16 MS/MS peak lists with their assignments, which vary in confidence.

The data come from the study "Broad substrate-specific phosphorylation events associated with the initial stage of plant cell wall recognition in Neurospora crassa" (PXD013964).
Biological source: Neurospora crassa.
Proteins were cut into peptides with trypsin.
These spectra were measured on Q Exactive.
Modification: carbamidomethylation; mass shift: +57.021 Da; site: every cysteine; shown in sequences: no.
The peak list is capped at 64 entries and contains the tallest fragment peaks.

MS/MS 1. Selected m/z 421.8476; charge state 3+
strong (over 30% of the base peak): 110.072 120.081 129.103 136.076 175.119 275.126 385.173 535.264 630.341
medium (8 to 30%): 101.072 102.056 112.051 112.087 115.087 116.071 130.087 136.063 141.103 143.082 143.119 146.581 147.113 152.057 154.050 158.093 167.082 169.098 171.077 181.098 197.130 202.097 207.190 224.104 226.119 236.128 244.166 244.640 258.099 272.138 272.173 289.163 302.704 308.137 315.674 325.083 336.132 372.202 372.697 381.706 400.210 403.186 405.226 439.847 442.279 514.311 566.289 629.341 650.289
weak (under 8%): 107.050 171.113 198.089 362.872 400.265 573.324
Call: HHQLDYT(ph)NR
Probability correct: 99%
Modifications: phosphorylation on T7; Theoretical neutral mass: 1262.5193 Da; Precursor error: +1.3 ppm; Intensity explained: 40%; Neutral mass: 1262.521 Da; Order not fixed by the main ion series: L4-T7
Ions assigned: 101.072 is Imm-Q, 110.072 is Imm-H, 112.087 is Imm-R-17, 136.076 is Imm-Y, 158.093 is y1-17, 175.119 is y1, 202.097 is b3^2, 272.138 is y2-17, 275.126 is b2, 289.163 is y2, 372.202 is y3-98, 385.173 is b3-18, 403.186 is b3, 535.264 is y4-98, 650.289 is y5-98

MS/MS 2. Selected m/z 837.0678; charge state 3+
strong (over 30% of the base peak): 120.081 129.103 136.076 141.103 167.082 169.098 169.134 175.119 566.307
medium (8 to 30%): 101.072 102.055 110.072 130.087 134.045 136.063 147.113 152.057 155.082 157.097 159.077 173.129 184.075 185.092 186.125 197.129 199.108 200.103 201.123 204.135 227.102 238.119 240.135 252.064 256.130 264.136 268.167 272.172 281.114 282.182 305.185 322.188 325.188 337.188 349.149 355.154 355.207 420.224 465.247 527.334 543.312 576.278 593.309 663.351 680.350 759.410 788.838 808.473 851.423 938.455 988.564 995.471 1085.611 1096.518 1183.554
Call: QAS(ph)PVQPVASPALSTGSGNNPFFR
Probability correct: 70%
Alternatives: QASPVQPVAS(ph)PALSTGSGNNPFFR, 30%
Neutral mass: 2508.182 Da
Ions assigned, assuming the first: 101.072 is a1, 120.081 is Imm-F, 175.119 is y1, 200.103 is b2, 238.119 is int. ASP-18, 256.130 is int. ASP, 268.167 is int. PVA, 282.182 is int. PAL, 322.188 is y2, 325.188 is int. PVQ, 465.247 is b5-98, 566.307 is y4, 593.309 is b6-98, 680.350 is y5, 851.423 is y7, 938.455 is y8, 995.471 is y9, 1096.518 is y10, 1183.554 is y11

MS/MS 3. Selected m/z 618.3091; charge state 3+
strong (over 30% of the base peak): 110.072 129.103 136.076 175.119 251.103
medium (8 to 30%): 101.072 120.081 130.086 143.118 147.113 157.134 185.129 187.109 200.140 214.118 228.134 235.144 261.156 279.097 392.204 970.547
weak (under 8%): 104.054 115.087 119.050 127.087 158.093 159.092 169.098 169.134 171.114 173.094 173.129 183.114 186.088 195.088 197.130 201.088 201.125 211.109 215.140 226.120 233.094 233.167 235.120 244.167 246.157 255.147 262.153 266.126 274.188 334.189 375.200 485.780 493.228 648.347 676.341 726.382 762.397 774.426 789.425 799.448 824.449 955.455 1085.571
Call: DYYVNLDPVHQSFKK
Probability correct: 90%
Modifications: none; Theoretical neutral mass: 1851.9155 Da; Precursor error: -5.4 ppm; Intensity explained: 58%; Neutral mass: 1851.905 Da; Order not fixed by the main ion series: D1-Y2, Y3-L6, P8-V9, H10-K14
Ions assigned: 101.072 is Imm-Q, 110.072 is Imm-H, 120.081 is Imm-F, 129.103 is y1-18, 130.086 is y1-17, 136.076 is Imm-Y, 147.113 is y1, 169.134 is int. PV-28, 197.130 is int. PV, 200.140 is int. NL-28, 214.118 is int. VN, 228.134 is int. NL, 251.103 is a2, 266.126 is int. HQ, 279.097 is b2, 334.189 is int. PVH, 485.780 is y8^2, 648.347 is y11-17^2, 774.426 is y6, 970.547 is y8, 1085.571 is y9

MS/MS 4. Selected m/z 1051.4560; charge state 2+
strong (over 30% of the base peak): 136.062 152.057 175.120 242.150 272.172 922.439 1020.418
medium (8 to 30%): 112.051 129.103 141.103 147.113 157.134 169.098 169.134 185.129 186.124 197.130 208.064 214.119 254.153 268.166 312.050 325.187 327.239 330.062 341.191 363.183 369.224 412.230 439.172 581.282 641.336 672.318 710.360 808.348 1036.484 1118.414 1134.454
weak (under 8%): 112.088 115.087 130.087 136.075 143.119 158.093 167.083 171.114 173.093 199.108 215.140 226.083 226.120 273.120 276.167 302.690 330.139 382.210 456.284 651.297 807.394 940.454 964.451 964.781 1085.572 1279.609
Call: AIGLTGNGSVNPDS(ph)TQAS(ph)PR
Probability correct: 90%
Modifications: phosphorylation on S14 and phosphorylation on S18; Theoretical neutral mass: 2100.8878 Da; Precursor error: +4.6 ppm; Intensity explained: 40%; Neutral mass: 2100.897 Da; Order not fixed by the main ion series: A1-I2, L4-T5, G6-A17
Ions assigned: 112.088 is Imm-R-17, 157.134 is a2, 158.093 is y1-17, 175.120 is y1, 185.129 is b2, 242.150 is b3, 272.172 is y2, 273.120 is int. TGN, 341.191 is y3-98, 412.230 is y4-98, 439.172 is y3, 456.284 is b5, 641.336 is y6-98, 808.348 is y7-98, 1020.418 is y9-98, 1134.454 is y10-98

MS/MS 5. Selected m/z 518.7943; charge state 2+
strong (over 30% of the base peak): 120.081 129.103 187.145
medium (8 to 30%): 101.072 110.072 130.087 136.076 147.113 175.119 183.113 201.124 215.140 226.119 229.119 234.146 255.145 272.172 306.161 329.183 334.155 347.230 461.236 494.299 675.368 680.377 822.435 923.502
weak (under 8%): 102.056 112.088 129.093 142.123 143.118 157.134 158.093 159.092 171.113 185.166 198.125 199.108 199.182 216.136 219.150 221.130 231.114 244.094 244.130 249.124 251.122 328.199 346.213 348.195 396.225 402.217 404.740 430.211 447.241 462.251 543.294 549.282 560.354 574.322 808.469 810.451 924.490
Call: IDKWFLSK
Probability correct: 99%
Modifications: none; Theoretical neutral mass: 1035.5753 Da; Precursor error: -1.2 ppm; Intensity explained: 42%; Neutral mass: 1035.574 Da; Order not fixed by the main ion series: none
Ions assigned: 120.081 is Imm-F, 129.103 is y1-18, 130.087 is y1-17, 147.113 is y1, 159.092 is Imm-W, 201.124 is a2, 216.136 is y2-18, 229.119 is b2, 234.146 is y2, 347.230 is y3, 348.195 is int. FLS, 396.225 is y6-17^2, 404.740 is y6^2, 430.211 is int. DKW, 447.241 is int. WFL, 462.251 is y7^2, 494.299 is y4, 543.294 is b4, 680.377 is y5, 808.469 is y6, 923.502 is y7

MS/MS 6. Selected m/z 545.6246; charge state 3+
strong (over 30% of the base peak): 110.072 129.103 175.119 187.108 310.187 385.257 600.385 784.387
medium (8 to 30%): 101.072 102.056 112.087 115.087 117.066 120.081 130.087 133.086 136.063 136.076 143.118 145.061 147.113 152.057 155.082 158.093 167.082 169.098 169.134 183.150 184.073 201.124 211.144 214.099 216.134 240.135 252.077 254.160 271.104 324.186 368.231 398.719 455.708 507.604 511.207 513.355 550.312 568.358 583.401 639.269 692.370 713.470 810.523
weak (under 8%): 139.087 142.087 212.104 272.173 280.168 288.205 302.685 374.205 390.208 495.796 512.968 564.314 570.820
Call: SGSGIKQS(ph)PISKPIR
Probability correct: 95%
Modifications: phosphorylation on S8; Theoretical neutral mass: 1633.8553 Da; Precursor error: -2.0 ppm; Intensity explained: 29%; Neutral mass: 1633.852 Da; Order not fixed by the main ion series: S1-G2, S3-S8
Ions assigned: 101.072 is Imm-Q, 112.087 is Imm-R-17, 117.066 is a2, 145.061 is b2, 158.093 is y1-17, 175.119 is y1, 271.104 is b4-18, 288.205 is y2, 368.231 is y3-17, 385.257 is y3, 512.968 is parent-98^3, 513.355 is y4, 568.358 is y10-98^2, 600.385 is y5, 713.470 is y6, 810.523 is y7

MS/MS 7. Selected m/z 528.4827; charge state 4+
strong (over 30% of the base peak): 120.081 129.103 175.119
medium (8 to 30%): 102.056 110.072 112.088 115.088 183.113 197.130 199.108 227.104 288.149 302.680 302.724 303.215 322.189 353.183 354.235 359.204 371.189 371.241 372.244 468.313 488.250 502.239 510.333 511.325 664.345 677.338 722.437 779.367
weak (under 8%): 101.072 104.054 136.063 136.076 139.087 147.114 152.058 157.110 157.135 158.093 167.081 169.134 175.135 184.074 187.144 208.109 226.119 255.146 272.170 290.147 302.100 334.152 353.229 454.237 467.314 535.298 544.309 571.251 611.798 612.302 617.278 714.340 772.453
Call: RMTMSS(ph)PEGFKDENVFR
Probability correct: 80%
Alternatives: RMTMS(ph)SPEGFKDENVFR, 10%; RMT(ph)MSSPEGFKDENVFR, 5%
Neutral mass: 2109.902 Da
Ions assigned, assuming the first: 102.056 is Imm-E, 104.054 is Imm-M, 112.088 is Imm-R-17, 120.081 is Imm-F, 136.063 is b2-17^2, 157.110 is y1-18, 158.093 is y1-17, 175.119 is y1, 288.149 is b2, 322.189 is y2, 371.189 is y9^3, 454.237 is y7^2, 535.298 is y4, 611.798 is y10-18^2, 612.302 is y10-18^2 M+1, 664.345 is y5, 779.367 is y6

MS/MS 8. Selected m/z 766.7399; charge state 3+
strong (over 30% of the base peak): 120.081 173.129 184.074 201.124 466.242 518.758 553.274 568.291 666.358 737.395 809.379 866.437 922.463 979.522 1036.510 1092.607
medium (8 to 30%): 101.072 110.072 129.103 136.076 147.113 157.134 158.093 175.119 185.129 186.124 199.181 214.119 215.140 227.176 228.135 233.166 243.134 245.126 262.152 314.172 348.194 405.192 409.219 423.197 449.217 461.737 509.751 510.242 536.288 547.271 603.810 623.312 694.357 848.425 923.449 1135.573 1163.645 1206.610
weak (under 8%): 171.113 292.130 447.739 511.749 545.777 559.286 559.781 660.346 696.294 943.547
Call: IGHDLSADLNVALIEALSGFSR
Probability correct: 99%
Modifications: none; Theoretical neutral mass: 2297.2016 Da; Precursor error: -1.6 ppm; Intensity explained: 85%; Neutral mass: 2297.198 Da; Order not fixed by the main ion series: I1-G2, H3-D4
Ions assigned: 110.072 is Imm-H, 120.081 is Imm-F, 157.134 is int. AL-28, 158.093 is y1-17, 171.113 is b2, 173.129 is int. LS-28, 175.119 is y1, 185.129 is int. AL, 186.124 is int. NV-28, 199.181 is int. LI-28, 201.124 is int. LS, 214.119 is int. NV, 215.140 is int. IE-28, 227.176 is int. LI, 228.135 is int. LN, 243.134 is int. IE, 245.126 is y2-17, 262.152 is y2, 292.130 is int. SGF, 314.172 is int. IEA, 405.192 is b8^2, 409.219 is y3, 423.197 is b4, 449.217 is y4-17, 461.737 is b9^2, 466.242 is y4, 509.751 is b10-18^2, 510.242 is b10-17^2, 518.758 is b10^2, 536.288 is b5, 553.274 is y5, 559.286 is b11-18^2, 559.781 is b11-17^2, 568.291 is b11^2, 603.810 is b12^2, 623.312 is b6, 660.346 is b13^2, 666.358 is y6, 694.357 is b7, 737.395 is y7, 809.379 is b8, 848.425 is y8-18, 866.437 is y8, 922.463 is b9, 979.522 is y9, 1036.510 is b10, 1092.607 is y10, 1135.573 is b11, 1163.645 is y11, 1206.610 is b12

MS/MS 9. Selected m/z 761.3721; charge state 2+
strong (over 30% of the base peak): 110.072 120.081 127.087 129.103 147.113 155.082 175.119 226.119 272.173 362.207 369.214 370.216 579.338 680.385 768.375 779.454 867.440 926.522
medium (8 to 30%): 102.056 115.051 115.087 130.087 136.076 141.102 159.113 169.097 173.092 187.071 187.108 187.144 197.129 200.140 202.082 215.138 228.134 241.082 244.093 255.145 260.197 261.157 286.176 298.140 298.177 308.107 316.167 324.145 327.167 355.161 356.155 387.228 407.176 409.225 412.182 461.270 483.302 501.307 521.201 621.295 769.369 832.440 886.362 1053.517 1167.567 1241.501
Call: GPAENSVVFCVTNK
Probability correct: 99%
Modifications: only the fixed ones; Theoretical neutral mass: 1520.7293 Da; Precursor error: +0.2 ppm; Intensity explained: 39%; Neutral mass: 1520.730 Da; Order not fixed by the main ion series: G1-P2, N5-V7
Ions assigned: 102.056 is Imm-E, 120.081 is Imm-F, 127.087 is a2, 129.103 is y1-18, 130.087 is y1-17, 147.113 is y1, 155.082 is b2, 226.119 is b3, 261.157 is y2, 286.176 is int. SVV, 298.140 is int. PAE, 327.167 is a4, 355.161 is b4, 362.207 is y3, 407.176 is int. VFC, 412.182 is int. PAEN, 461.270 is y4, 621.295 is y5, 768.375 is y6, 867.440 is y7, 1167.567 is y10

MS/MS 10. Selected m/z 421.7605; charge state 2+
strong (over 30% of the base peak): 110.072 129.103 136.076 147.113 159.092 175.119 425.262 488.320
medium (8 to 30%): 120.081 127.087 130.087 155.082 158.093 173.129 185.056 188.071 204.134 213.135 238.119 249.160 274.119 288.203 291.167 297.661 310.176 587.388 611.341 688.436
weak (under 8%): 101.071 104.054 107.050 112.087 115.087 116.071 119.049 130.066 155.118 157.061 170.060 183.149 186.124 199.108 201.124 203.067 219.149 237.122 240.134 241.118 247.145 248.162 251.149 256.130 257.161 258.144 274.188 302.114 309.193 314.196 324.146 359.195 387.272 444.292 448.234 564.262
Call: GPTVTIVR
Probability correct: 99%
Modifications: none; Theoretical neutral mass: 841.5022 Da; Precursor error: +5.1 ppm; Intensity explained: 26%; Neutral mass: 841.506 Da; Order not fixed by the main ion series: G1-P2
Ions assigned: 112.087 is Imm-R-17, 127.087 is a2, 155.082 is b2, 158.093 is y1-17, 175.119 is y1, 238.119 is b3-18, 256.130 is b3, 257.161 is y2-17, 274.188 is y2, 387.272 is y3, 488.320 is y4, 587.388 is y5, 688.436 is y6

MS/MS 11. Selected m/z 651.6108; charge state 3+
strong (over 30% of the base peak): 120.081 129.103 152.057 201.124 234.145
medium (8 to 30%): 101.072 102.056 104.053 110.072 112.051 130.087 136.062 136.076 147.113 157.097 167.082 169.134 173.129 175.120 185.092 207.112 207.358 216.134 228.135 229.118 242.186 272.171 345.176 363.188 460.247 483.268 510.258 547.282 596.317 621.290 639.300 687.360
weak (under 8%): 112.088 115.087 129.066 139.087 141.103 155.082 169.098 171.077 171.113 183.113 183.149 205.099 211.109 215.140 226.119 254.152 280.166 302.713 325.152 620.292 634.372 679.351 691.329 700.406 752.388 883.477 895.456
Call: LKTTMGDGDS(ph)DIEFESK
Probability correct: 50%
Alternatives: LKTT(ph)MGDGDSDIEFESK, 20%; LKT(ph)TMGDGDSDIEFESK, 20%
Neutral mass: 1951.811 Da
Ions assigned, assuming the first: 102.056 is Imm-E, 104.053 is Imm-M, 120.081 is Imm-F, 129.103 is y1-18, 130.087 is y1-17, 147.113 is y1, 216.134 is y2-18, 234.145 is y2, 242.186 is b2, 345.176 is y3-18, 363.188 is y3, 510.258 is y4, 621.290 is y5-18, 639.300 is y5, 752.388 is y6

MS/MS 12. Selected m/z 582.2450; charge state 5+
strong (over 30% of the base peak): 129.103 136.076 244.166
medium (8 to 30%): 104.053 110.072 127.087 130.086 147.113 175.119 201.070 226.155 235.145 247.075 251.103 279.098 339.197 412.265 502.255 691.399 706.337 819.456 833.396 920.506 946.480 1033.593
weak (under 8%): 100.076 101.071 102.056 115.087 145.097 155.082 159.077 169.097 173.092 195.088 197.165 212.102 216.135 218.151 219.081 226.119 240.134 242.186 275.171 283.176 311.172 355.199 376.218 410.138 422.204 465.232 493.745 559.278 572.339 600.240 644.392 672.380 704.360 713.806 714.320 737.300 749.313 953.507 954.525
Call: MDYVGPQDDHAHDHGHDHHGFEEPK
Probability correct: 90%
Modifications: none; Theoretical neutral mass: 2906.1852 Da; Precursor error: +1.2 ppm; Intensity explained: 51%; Neutral mass: 2906.189 Da; Order not fixed by the main ion series: M1-D2, V4-H18, G20-F21
Ions assigned: 101.071 is Imm-Q, 102.056 is Imm-E, 104.053 is Imm-M, 110.072 is Imm-H, 129.103 is y1-18, 130.086 is y1-17, 136.076 is Imm-Y, 147.113 is y1, 219.081 is a2, 226.155 is y2-18, 244.166 is y2, 247.075 is b2, 355.199 is y3-18, 410.138 is b3, 422.204 is y7^2, 502.255 is y4, 706.337 is y6

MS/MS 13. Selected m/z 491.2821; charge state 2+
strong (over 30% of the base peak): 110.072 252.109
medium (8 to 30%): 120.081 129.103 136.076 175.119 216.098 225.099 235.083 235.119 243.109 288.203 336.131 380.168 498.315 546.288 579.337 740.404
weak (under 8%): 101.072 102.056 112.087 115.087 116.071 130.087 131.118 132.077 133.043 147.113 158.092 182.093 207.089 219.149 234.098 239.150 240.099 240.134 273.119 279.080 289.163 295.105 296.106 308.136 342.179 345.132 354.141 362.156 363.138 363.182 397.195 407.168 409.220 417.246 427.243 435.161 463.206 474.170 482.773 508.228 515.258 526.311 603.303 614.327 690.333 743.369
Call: NTGIPRPAR
Probability correct: 90%
Modifications: none; Theoretical neutral mass: 980.5516 Da; Precursor error: -1.9 ppm; Intensity explained: 12%; Neutral mass: 980.550 Da; Order not fixed by the main ion series: N1-T2, I4-A8
Ions assigned: 112.087 is Imm-R-17, 158.092 is y1-17, 175.119 is y1, 216.098 is b2, 273.119 is b3, 482.773 is parent-17^2, 579.337 is y5-17

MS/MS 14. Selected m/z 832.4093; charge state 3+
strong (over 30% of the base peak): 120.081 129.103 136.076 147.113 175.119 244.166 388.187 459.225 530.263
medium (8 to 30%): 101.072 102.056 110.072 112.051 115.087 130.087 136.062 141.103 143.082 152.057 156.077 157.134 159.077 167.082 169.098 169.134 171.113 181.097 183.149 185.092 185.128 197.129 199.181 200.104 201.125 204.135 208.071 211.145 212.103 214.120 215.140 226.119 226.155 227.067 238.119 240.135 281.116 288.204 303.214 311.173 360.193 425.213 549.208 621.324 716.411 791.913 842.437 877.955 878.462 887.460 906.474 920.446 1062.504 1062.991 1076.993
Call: (pyro)-QYLAALATGLARPVS(ph)PSDTGTGTGK
Probability correct: 80%
Alternatives: (pyro)-QYLAALATGLARPVSPS(ph)DTGTGTGK, 5%
Neutral mass: 2494.206 Da
Ions assigned, assuming the first: 101.072 is Imm-Q, 129.103 is y1-18, 130.087 is y1-17, 136.076 is Imm-Y, 147.113 is y1, 204.135 is y2, 360.193 is a3, 388.187 is b3, 459.225 is b4, 530.263 is b5, 621.324 is y7, 791.913 is y17-98^2, 842.437 is y18-98^2, 877.955 is y19-98^2, 878.462 is y19-98^2 M+1, 920.446 is y10

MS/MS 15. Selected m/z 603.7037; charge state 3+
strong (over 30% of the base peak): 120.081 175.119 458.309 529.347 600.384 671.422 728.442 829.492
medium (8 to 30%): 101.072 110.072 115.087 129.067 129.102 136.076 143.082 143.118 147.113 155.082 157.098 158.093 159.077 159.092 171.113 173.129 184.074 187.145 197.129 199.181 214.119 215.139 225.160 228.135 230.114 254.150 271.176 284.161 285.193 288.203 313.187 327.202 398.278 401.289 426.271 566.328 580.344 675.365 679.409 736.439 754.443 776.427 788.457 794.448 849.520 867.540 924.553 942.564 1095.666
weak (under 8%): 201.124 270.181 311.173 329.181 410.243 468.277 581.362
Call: LGVGVGTLGLLTGAAAGIIR
Probability correct: 99%
Modifications: none; Theoretical neutral mass: 1808.0884 Da; Precursor error: +0.5 ppm; Intensity explained: 74%; Neutral mass: 1808.089 Da; Order not fixed by the main ion series: L1-G2, G6-G9
Ions assigned: 101.072 is int. GA-28, 115.087 is int. AA-28, 129.067 is int. GA, 129.102 is int. GV-28, 143.082 is int. AA, 143.118 is a2, 157.098 is int. GV, 158.093 is y1-17, 159.077 is int. GT, 171.113 is b2, 175.119 is y1, 187.145 is int. TL-28, 197.129 is int. TL-18, 214.119 is int. GVG, 215.139 is int. TL, 230.114 is int. TGA, 270.181 is b3, 271.176 is y2-17, 288.203 is y2, 313.187 is int. GVGV, 327.202 is b4, 329.181 is int. GTLG, 398.278 is a5, 401.289 is y3, 426.271 is b5, 458.309 is y4, 529.347 is y5, 566.328 is b7-18, 600.384 is y6, 671.422 is y7, 679.409 is b8-18, 728.442 is y8, 736.439 is b9-18, 754.443 is b9, 829.492 is y9, 849.520 is b10-18, 867.540 is b10, 924.553 is y10-18, 942.564 is y10

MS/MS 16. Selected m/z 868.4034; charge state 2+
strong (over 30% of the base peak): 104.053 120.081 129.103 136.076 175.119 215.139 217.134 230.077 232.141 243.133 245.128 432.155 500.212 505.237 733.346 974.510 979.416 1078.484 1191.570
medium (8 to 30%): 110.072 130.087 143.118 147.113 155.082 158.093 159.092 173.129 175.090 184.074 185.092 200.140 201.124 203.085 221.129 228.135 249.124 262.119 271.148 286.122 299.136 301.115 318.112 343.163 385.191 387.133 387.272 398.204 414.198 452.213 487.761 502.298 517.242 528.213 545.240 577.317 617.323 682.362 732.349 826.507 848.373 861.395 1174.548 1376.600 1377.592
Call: MADNILVMDVEGTDGR
Probability correct: 99%
Modifications: none; Theoretical neutral mass: 1734.7917 Da; Precursor error: +0.3 ppm; Intensity explained: 42%; Neutral mass: 1734.792 Da; Order not fixed by the main ion series: M1-A2, V10-E11, G12-D14
Ions assigned: 104.053 is Imm-M, 158.093 is y1-17, 175.090 is a2, 175.119 is y1, 203.085 is b2, 232.141 is y2, 301.115 is int. ADN, 318.112 is b3, 343.163 is int. DNI, 414.198 is int. ADNI, 432.155 is b4, 505.237 is y5, 517.242 is a5, 528.213 is b5-17, 545.240 is b5, 733.346 is y7, 848.373 is y8, 979.416 is y9, 1078.484 is y10, 1174.548 is y11-17, 1191.570 is y11